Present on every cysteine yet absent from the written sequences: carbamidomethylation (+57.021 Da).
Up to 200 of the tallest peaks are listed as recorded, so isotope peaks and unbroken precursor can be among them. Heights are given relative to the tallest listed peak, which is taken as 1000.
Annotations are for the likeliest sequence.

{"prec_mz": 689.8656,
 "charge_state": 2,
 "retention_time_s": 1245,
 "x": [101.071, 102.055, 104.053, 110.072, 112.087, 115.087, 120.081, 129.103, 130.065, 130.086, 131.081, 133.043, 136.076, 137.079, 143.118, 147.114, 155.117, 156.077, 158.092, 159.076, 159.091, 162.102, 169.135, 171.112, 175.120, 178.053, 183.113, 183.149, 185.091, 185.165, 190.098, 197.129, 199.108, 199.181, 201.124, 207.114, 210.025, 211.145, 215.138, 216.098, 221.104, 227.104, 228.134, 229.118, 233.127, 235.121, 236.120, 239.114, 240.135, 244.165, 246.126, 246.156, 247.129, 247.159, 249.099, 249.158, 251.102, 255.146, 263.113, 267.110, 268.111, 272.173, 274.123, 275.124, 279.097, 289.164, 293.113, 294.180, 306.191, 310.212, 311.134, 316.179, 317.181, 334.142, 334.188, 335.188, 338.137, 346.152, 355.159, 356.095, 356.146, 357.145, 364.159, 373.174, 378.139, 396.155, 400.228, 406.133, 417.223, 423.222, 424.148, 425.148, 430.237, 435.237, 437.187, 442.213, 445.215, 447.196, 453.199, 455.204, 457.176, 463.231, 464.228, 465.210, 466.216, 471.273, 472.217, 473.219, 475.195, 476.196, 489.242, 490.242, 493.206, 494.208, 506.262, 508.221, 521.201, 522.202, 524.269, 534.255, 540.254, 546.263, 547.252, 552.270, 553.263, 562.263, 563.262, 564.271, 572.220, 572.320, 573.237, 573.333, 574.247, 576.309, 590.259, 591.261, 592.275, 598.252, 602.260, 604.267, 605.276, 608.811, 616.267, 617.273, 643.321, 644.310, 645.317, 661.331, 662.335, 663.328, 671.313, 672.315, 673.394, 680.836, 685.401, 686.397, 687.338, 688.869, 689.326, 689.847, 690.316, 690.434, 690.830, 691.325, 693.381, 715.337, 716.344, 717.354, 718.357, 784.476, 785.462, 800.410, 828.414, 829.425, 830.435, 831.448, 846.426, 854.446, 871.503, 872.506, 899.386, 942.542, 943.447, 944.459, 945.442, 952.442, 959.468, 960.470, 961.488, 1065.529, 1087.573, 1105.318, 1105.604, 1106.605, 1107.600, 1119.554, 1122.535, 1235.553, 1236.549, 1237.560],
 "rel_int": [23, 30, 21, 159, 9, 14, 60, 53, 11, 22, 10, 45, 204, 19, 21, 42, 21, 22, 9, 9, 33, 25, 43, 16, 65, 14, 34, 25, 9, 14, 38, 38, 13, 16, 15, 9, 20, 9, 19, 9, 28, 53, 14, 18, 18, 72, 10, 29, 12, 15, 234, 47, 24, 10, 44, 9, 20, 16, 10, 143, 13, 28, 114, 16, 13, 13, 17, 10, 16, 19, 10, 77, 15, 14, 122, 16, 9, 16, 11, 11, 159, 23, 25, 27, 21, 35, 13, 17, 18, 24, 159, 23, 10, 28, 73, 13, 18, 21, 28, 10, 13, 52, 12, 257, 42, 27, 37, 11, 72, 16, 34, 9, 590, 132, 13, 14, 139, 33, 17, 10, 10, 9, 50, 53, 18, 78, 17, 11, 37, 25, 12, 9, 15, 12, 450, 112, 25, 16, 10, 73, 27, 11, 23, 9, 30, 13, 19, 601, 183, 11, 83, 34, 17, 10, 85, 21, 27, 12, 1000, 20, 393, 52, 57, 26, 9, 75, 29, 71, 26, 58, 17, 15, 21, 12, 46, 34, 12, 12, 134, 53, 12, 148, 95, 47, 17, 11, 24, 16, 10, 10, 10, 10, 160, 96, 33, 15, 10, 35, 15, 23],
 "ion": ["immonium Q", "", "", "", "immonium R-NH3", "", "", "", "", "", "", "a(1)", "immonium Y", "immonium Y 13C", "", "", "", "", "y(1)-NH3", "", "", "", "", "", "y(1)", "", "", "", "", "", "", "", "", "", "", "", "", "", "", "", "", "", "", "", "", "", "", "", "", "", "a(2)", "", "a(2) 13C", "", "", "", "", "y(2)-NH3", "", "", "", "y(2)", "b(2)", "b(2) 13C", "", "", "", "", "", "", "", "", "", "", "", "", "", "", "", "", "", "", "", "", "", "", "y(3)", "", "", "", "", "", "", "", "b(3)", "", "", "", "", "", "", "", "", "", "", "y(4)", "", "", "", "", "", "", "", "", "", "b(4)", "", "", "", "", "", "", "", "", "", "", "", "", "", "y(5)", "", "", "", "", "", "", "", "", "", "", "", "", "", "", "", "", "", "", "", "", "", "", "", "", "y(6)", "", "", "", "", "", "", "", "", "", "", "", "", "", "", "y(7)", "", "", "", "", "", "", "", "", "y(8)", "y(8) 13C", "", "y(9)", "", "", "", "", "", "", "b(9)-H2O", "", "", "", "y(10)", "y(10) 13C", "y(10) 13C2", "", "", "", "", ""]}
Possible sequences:
1) CLYASVLTAQPR (prob. 99%)
Mods: only the fixed ones
Chemical formula: C60H99N17O18S
Calculated monoisotopic mass: 1377.7075 Da
Precursor error: +6.7 ppm
Explained intensity: 17%
Bonds covered: 10 of 11
Protein match: Elongation factor 2 (Eef2, P58252)
Residues: 728-739
Taxon: Mus musculus
Neutral mass: 1377.717 Da
Order not shown by the fragments: C1-L2
Likely also present: RAEDGSVIDYELIDQDAR [z=3] - y(2) 246.16, b(4) 472.22, y(4) 489.24, b(6) 616.27, b(7) 715.34, y(6) 717.35, y(7) 830.44, b(9) 943.45, b(11) 1235.55

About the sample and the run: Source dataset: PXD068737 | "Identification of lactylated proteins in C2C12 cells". Biological source: Mus musculus. Experimental condition: strain: C2C12; material: cells; treatment: lactate; dose: 50 mM; extract: anti-lactyl-lysine immunoprecipitation. Protease used: trypsin. Instrument: Orbitrap Exploris 480, HCD.